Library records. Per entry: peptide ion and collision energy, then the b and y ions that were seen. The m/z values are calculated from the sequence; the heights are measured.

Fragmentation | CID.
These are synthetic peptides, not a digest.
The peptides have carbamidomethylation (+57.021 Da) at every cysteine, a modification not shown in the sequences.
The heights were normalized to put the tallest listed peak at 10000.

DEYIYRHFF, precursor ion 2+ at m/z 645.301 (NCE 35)
<peaks>
m_z 245.0768 | h 2200 | assignment b2
m_z 313.1547 | h 1899 | assignment y2
m_z 408.1401 | h 3401 | assignment b3
m_z 441.7347 | h 1200 | assignment y6^2
m_z 450.2136 | h 2000 | assignment y3
m_z 489.2274 | h 2800 | assignment b7^2
m_z 521.2242 | h 1400 | assignment b4
m_z 523.2664 | h 6001 | assignment y7^2
m_z 562.7616 | h 10000 | assignment b8^2
m_z 587.7877 | h 5801 | assignment y8^2
m_z 606.3147 | h 4399 | assignment y4
m_z 684.2875 | h 200 | assignment b5
m_z 769.3780 | h 8701 | assignment y5
m_z 840.3887 | h 2500 | assignment b6
m_z 882.4621 | h 2500 | assignment y6
m_z 977.4476 | h 7402 | assignment b7
m_z 1045.5254 | h 1100 | assignment y7
m_z 1124.5160 | h 800 | assignment b8
</peaks>

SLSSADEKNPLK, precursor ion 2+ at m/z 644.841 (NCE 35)
<peaks>
m_z 201.1234 | h 500 | assignment b2
m_z 260.1969 | h 100 | assignment y2
m_z 288.1554 | h 300 | assignment b3
m_z 357.2496 | h 1700 | assignment y3
m_z 422.2322 | h 100 | assignment y7^2
m_z 446.2245 | h 100 | assignment b5
m_z 457.7507 | h 600 | assignment y8^2
m_z 466.7196 | h 200 | assignment b9^2
m_z 471.2926 | h 1700 | assignment y4
m_z 501.2667 | h 1600 | assignment y9^2
m_z 515.2460 | h 300 | assignment b10^2
m_z 544.7828 | h 10000 | assignment y10^2
m_z 561.2515 | h 600 | assignment b6
m_z 571.7880 | h 200 | assignment b11^2
m_z 599.3875 | h 1400 | assignment y5
m_z 601.3248 | h 500 | assignment y11^2
m_z 690.2941 | h 600 | assignment b7
m_z 728.4301 | h 1801 | assignment y6
m_z 818.3890 | h 600 | assignment b8
m_z 843.4570 | h 2700 | assignment y7
m_z 914.4942 | h 2000 | assignment y8
m_z 932.4319 | h 2300 | assignment b9
m_z 1001.5262 | h 1300 | assignment y9
m_z 1029.4847 | h 100 | assignment b10
m_z 1088.5582 | h 3000 | assignment y10
m_z 1142.5688 | h 1600 | assignment b11
</peaks>

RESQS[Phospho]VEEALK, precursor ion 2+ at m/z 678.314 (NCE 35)
<peaks>
m_z 260.1969 | h 3999 | assignment y2
m_z 286.1510 | h 5098 | assignment b2
m_z 295.1632 | h 400 | assignment y5^2
m_z 331.2340 | h 8301 | assignment y3
m_z 373.1830 | h 1801 | assignment b3
m_z 384.1578 | h 300 | assignment b6^2
m_z 428.1966 | h 400 | assignment y7^2
m_z 448.6791 | h 500 | assignment b7^2
m_z 460.2766 | h 10000 | assignment y4
m_z 492.2259 | h 400 | assignment y8^2
m_z 501.2416 | h 6201 | assignment b4
m_z 513.2004 | h 2900 | assignment b8^2
m_z 548.7190 | h 2200 | assignment b9^2
m_z 589.3192 | h 8599 | assignment y5
m_z 600.2632 | h 1400 | assignment y10^2
m_z 605.2610 | h 800 | assignment b10^2
m_z 688.3876 | h 6401 | assignment y6
m_z 767.3083 | h 800 | assignment b6
m_z 855.3859 | h 2800 | assignment y7
m_z 896.3510 | h 6001 | assignment b7
m_z 983.4445 | h 300 | assignment y8
m_z 1025.3936 | h 6899 | assignment b8
m_z 1070.4766 | h 4600 | assignment y9
m_z 1096.4307 | h 7202 | assignment b9
m_z 1199.5192 | h 300 | assignment y10
m_z 1209.5148 | h 9302 | assignment b10
</peaks>

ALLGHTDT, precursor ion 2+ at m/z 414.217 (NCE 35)
<peaks>
m_z 185.1284 | h 3799 | assignment b2
m_z 246.6501 | h 100 | assignment b5^2
m_z 297.1739 | h 300 | assignment b6^2
m_z 298.2125 | h 1000 | assignment b3
m_z 322.1559 | h 1400 | assignment y6^2
m_z 336.1401 | h 700 | assignment y3
m_z 354.6874 | h 200 | assignment b7^2
m_z 355.2340 | h 1000 | assignment b4
m_z 378.6980 | h 500 | assignment y7^2
m_z 492.2929 | h 100 | assignment b5
m_z 530.2205 | h 2600 | assignment y5
m_z 643.3046 | h 10000 | assignment y6
m_z 708.3675 | h 1200 | assignment b7
</peaks>

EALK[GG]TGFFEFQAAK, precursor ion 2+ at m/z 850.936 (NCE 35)
<peaks>
m_z 289.1870 | h 500 | assignment y3
m_z 314.1711 | h 200 | assignment b3
m_z 417.2456 | h 800 | assignment y4
m_z 431.2269 | h 100 | assignment b7^2
m_z 494.2504 | h 200 | assignment y8^2
m_z 556.3090 | h 1000 | assignment b4
m_z 564.3140 | h 1300 | assignment y5
m_z 569.2824 | h 100 | assignment b9^2
m_z 573.2849 | h 100 | assignment y10^2
m_z 642.8166 | h 200 | assignment b10^2
m_z 657.3566 | h 1200 | assignment b5
m_z 693.3566 | h 1600 | assignment y6
m_z 694.3539 | h 5298 | assignment y11^2
m_z 706.8459 | h 200 | assignment b11^2
m_z 714.3781 | h 300 | assignment b6
m_z 742.3644 | h 100 | assignment b12^2
m_z 750.8959 | h 3301 | assignment y12^2
m_z 777.8830 | h 400 | assignment b13^2
m_z 786.4145 | h 900 | assignment y13^2
m_z 840.4250 | h 1899 | assignment y7
m_z 861.4465 | h 200 | assignment b7
m_z 987.4935 | h 1200 | assignment y8
m_z 1008.5149 | h 600 | assignment b8
m_z 1044.5149 | h 5898 | assignment y9
m_z 1137.5575 | h 500 | assignment b9
m_z 1145.5626 | h 10000 | assignment y10
m_z 1284.6259 | h 400 | assignment b10
m_z 1387.7004 | h 400 | assignment y11
m_z 1412.6844 | h 300 | assignment b11
m_z 1483.7216 | h 500 | assignment b12
m_z 1554.7587 | h 500 | assignment b13
</peaks>

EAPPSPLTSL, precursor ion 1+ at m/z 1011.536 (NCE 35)
<peaks>
m_z 530.3184 | h 800 | assignment y5
m_z 692.3614 | h 200 | assignment b7
m_z 793.4091 | h 600 | assignment b8
m_z 811.4560 | h 10000 | assignment y8
m_z 880.4411 | h 400 | assignment b9
</peaks>

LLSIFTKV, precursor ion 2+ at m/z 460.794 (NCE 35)
<peaks>
m_z 227.1754 | h 3447 | assignment b2
m_z 246.1812 | h 517 | assignment y2
m_z 304.1943 | h 345 | assignment y5^2
m_z 314.2074 | h 690 | assignment b3
m_z 347.2289 | h 690 | assignment y3
m_z 402.2549 | h 4656 | assignment b7^2
m_z 427.2915 | h 690 | assignment b4
m_z 494.2973 | h 1724 | assignment y4
m_z 574.3599 | h 345 | assignment b5
m_z 607.3813 | h 862 | assignment y5
m_z 675.4076 | h 517 | assignment b6
m_z 694.4134 | h 10000 | assignment y6
m_z 803.5026 | h 2413 | assignment b7
m_z 807.4974 | h 345 | assignment y7
</peaks>

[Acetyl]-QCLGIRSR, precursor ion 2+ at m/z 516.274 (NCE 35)
<peaks>
m_z 175.1190 | h 2400 | assignment y1
m_z 262.1510 | h 3000 | assignment y2
m_z 266.1717 | h 300 | assignment y4^2
m_z 294.6824 | h 1200 | assignment y5^2
m_z 331.1071 | h 10000 | assignment b2
m_z 351.2245 | h 2400 | assignment y6^2
m_z 385.7025 | h 400 | assignment b6^2
m_z 418.2521 | h 1100 | assignment y3
m_z 429.2185 | h 600 | assignment b7^2
m_z 431.2398 | h 6299 | assignment y7^2
m_z 444.1911 | h 1899 | assignment b3
m_z 501.2126 | h 6099 | assignment b4
m_z 531.3362 | h 700 | assignment y4
m_z 588.3576 | h 3101 | assignment y5
m_z 614.2966 | h 400 | assignment b5
m_z 701.4417 | h 1500 | assignment y6
m_z 770.3978 | h 3601 | assignment b6
m_z 857.4298 | h 3201 | assignment b7
m_z 861.4724 | h 1300 | assignment y7
</peaks>

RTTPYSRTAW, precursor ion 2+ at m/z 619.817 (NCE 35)
<peaks>
m_z 205.0972 | h 3501 | assignment y1
m_z 258.1561 | h 1000 | assignment b2
m_z 276.1343 | h 1500 | assignment y2
m_z 310.1635 | h 1500 | assignment b5^2
m_z 359.2037 | h 3000 | assignment b3
m_z 377.1819 | h 1500 | assignment y3
m_z 392.1928 | h 500 | assignment y6^2
m_z 431.7301 | h 7500 | assignment b7^2
m_z 440.7192 | h 3501 | assignment y7^2
m_z 456.2565 | h 1500 | assignment b4
m_z 482.2540 | h 3501 | assignment b8^2
m_z 491.2431 | h 3501 | assignment y8^2
m_z 517.7725 | h 10000 | assignment b9^2
m_z 533.2831 | h 2500 | assignment y4
m_z 541.7669 | h 1000 | assignment y9^2
m_z 706.3519 | h 1500 | assignment b6
m_z 783.3784 | h 1000 | assignment y6
m_z 862.4530 | h 3999 | assignment b7
m_z 880.4312 | h 3501 | assignment y7
m_z 963.5007 | h 1000 | assignment b8
m_z 981.4789 | h 3000 | assignment y8
m_z 1034.5377 | h 1000 | assignment b9
m_z 1082.5265 | h 4500 | assignment y9
</peaks>

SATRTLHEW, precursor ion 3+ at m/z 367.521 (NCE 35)
<peaks>
m_z 159.0764 | h 1200 | assignment b2
m_z 205.0972 | h 200 | assignment y1
m_z 334.1397 | h 100 | assignment y2
m_z 384.2116 | h 300 | assignment b7^2
m_z 421.2194 | h 100 | assignment y6^2
m_z 448.7329 | h 1100 | assignment b8^2
m_z 471.7432 | h 10000 | assignment y7^2
m_z 507.2618 | h 1000 | assignment y8^2
</peaks>

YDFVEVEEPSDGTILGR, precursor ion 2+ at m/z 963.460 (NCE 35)
<peaks>
m_z 345.2245 | h 300 | assignment y3
m_z 426.1660 | h 500 | assignment b3
m_z 458.3085 | h 200 | assignment y4
m_z 525.2344 | h 400 | assignment b4
m_z 559.3562 | h 100 | assignment y5
m_z 616.3777 | h 700 | assignment y6
m_z 636.8251 | h 400 | assignment y12^2
m_z 654.2770 | h 1100 | assignment b5
m_z 731.4046 | h 300 | assignment y7
m_z 753.3454 | h 1600 | assignment b6
m_z 818.4366 | h 200 | assignment y8
m_z 824.4149 | h 300 | assignment y15^2
m_z 882.3880 | h 2000 | assignment b7
m_z 915.4894 | h 10000 | assignment y9
m_z 1011.4305 | h 3601 | assignment b8
m_z 1044.5320 | h 3899 | assignment y10
m_z 1173.5746 | h 4900 | assignment y11
m_z 1195.5154 | h 100 | assignment b10
m_z 1272.6431 | h 2700 | assignment y12
m_z 1310.5424 | h 300 | assignment b11
m_z 1401.6857 | h 1899 | assignment y13
m_z 1468.6115 | h 300 | assignment b13
m_z 1500.7540 | h 300 | assignment y14
m_z 1581.6956 | h 400 | assignment b14
m_z 1694.7795 | h 600 | assignment b15
</peaks>

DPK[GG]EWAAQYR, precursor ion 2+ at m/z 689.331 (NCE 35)
<peaks>
m_z 338.1823 | h 700 | assignment y2
m_z 455.2249 | h 1200 | assignment b3
m_z 466.2408 | h 900 | assignment y3
m_z 537.2780 | h 1600 | assignment y4
m_z 583.2911 | h 3799 | assignment y8^2
m_z 584.2675 | h 1100 | assignment b4
m_z 608.3151 | h 1700 | assignment y5
m_z 631.8174 | h 10000 | assignment y9^2
m_z 770.3468 | h 600 | assignment b5
m_z 794.3944 | h 2700 | assignment y6
m_z 841.3839 | h 800 | assignment b6
m_z 912.4210 | h 600 | assignment b7
m_z 923.4370 | h 2200 | assignment y7
m_z 1040.4796 | h 600 | assignment b8
m_z 1165.5748 | h 100 | assignment y8
m_z 1203.5430 | h 300 | assignment b9
</peaks>